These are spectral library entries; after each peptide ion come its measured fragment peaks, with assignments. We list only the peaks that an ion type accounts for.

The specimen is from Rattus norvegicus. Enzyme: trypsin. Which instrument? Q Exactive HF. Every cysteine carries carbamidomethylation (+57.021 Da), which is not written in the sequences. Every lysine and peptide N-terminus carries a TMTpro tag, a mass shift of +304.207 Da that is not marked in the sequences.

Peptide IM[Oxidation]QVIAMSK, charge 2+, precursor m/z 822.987
BEGIN PEAKS
305.215,1.000 = tag ion
390.304,0.670 = a1
418.299,0.910 = b1
451.320,0.810 = y1
538.352,0.455 = y2
629.396,0.324 = b3-CH4SO
669.394,0.303 = y3
693.393,0.304 = b3
728.462,0.394 = b4-CH4SO
740.430,0.636 = y4
792.461,0.291 = b4
841.549,0.326 = b5-CH4SO
853.514,0.422 = y5
905.547,0.202 = b5
912.585,0.305 = b6-CH4SO
952.581,0.142 = y6
976.580,0.165 = b6
1043.620,0.139 = b7-CH4SO
1063.616,0.161 = y7-NH3
1163.677,0.256 = y8-CH4SO
END PEAKS
Est. probability: 0.99